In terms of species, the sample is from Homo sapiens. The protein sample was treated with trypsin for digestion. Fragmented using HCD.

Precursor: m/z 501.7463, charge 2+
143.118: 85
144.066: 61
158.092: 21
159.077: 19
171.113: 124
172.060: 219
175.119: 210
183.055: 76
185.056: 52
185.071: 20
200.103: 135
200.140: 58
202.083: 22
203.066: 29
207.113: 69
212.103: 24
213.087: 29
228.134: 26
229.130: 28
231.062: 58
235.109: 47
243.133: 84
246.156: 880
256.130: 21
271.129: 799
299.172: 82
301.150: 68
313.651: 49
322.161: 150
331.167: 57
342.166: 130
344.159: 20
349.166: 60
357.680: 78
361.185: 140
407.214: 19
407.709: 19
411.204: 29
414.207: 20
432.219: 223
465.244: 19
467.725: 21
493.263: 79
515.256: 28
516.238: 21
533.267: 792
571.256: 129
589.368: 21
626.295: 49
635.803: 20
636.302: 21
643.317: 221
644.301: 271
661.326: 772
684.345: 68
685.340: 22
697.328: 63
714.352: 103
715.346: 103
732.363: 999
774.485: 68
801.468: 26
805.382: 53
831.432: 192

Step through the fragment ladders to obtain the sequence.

Taking the precursor at m/z 501.7463 with its charge of 2+, we get a neutral mass of 1001.478 Da.

Starting from water plus a proton (19.018), the y series reads from the C-terminus:
y1 175.119: +156.101 = R
y2 246.156: +71.037 = A
y3 361.185: +115.029 = D
y4 432.219: +71.034 = A
y5 533.267: +101.048 = T
y6 661.326: +128.059 = Q
y7 732.363: +71.037 = A
y8 831.432: +99.069 = V
From the final y ion to the full peptide (MH+): 171.05 = a gap that fits G + N (order open)

Starting from a proton (1.007), the b series reads from the N-terminus:
b? 172.060: +171.053 = a gap that fits G + N (order open)
b? 271.129: +99.069 = V
b? 342.166: +71.037 = A

That gives <gap 171.053>VAQTADAR; these steps do not settle the rest.

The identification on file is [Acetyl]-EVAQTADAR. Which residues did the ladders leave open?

Gap 171.053 -> [Acetyl]-E (171.053)
The peptide's calculated mass is 1001.478 Da.

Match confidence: very high, 99%
Peaks accounted for:
m/z 732.363: y7
m/z 246.156: y2
m/z 271.129: b2
m/z 533.267: y5
m/z 661.326: y6
m/z 644.301: y6-NH3
m/z 432.219: y4
m/z 643.317: y6-H2O
m/z 172.060: b1
m/z 175.119: y1
m/z 831.432: y8
m/z 322.161: y6-H2O²⁺
m/z 361.185: y3
m/z 200.103: internal AQ
m/z 342.166: b3
m/z 171.113: internal VA
m/z 714.352: y7-H2O
m/z 143.118: internal VA-CO
m/z 243.133: a2
m/z 299.172: internal VAQ
m/z 357.680: y7-H2O²⁺
m/z 301.150: internal AQT
m/z 144.066: a1
m/z 331.167: y6²⁺
m/z 229.130: y2-NH3
m/z 515.256: y5-H2O
m/z 516.238: y5-NH3
m/z 158.092: y1-NH3
m/z 344.159: y3-NH3
m/z 414.207: y4-H2O
m/z 407.214: y8-H2O²⁺
m/z 407.709: y8-NH3²⁺